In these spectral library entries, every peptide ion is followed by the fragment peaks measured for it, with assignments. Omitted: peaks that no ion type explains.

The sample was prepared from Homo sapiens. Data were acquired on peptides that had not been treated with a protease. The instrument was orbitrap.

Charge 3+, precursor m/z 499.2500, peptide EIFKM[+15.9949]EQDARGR
112.087 12 imm. R-NH3
120.081 153 imm. F
175.120 29 y(1)
215.139 346 a(2)
225.124 19 b(2)-H2O
232.140 20 y(2)
243.134 68 b(2)
276.171 72 int(FK)
362.204 18 a(3)
442.252 13 y(4)-NH3
459.280 753 y(4)
557.280 17 y(5)-NH3
618.301 16 y(10)-H2O 2+
684.361 15 y(6)-H2O
813.399 28 y(7)-H2O
831.408 93 y(7)
914.444 498 y(8)-CH4SO
978.442 261 y(8)
1019.456 20 b(8)-H2O
1037.470 15 b(8)
1042.542 414 y(9)-CH4SO
1089.524 22 y(9)-NH3
1106.538 292 y(9)
1189.609 999 y(10)-CH4SO
1236.579 62 y(10)-NH3
1253.607 705 y(10)
1302.698 45 y(11)-CH4SO
1366.697 43 y(11)
Est. probability: 99%

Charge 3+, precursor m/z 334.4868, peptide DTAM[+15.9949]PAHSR
70.066 84 imm. P
74.061 70 imm. T
88.040 133 a(1)
110.072 26 imm. H
141.102 21 int(PA-CO)
169.096 12 int(PA)
175.119 52 y(1)
189.087 192 a(2)
199.072 37 b(2)-H2O
200.109 34 y(3) 2+
217.082 38 b(2)
219.080 29 int(AM[+15.9949])
235.627 10 y(4) 2+
262.151 49 y(2)
348.667 11 y(6)-H2O 2+
357.671 71 y(6) 2+
361.193 29 y(7)-CH4SO 2+
393.188 22 y(7) 2+
399.210 127 y(3)
470.248 87 y(4)
550.273 27 y(5)-NH3
567.300 999 y(5)
650.338 131 y(6)-CH4SO
Est. probability: 99%

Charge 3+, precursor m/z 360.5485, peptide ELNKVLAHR
84.045 140 imm. E-H2O
84.081 168 imm. K-NH3
86.097 961 imm. L/I
102.055 124 a(1)
110.072 79 imm. H
112.087 25 imm. R-NH3
158.093 72 y(1)-NH3
175.120 393 y(1)
192.111 99 y(3) 2+
215.139 161 a(2)
225.123 83 b(2)-H2O
234.134 21 b(4)-H2O 2+
243.146 144 int(NK)
248.654 56 y(4) 2+
295.152 37 y(2)-NH3
312.178 472 y(2)
339.165 66 b(3)-H2O
342.212 84 int(NKV)
366.190 47 y(3)-NH3
383.216 999 y(3)
467.262 154 b(4)-H2O
496.299 561 y(4)
566.330 483 b(5)-H2O
584.344 57 b(5)
595.367 291 y(5)
679.418 33 b(6)-H2O
723.463 100 y(6)
820.482 92 y(7)-NH3
837.510 116 y(7)
Est. probability: 99%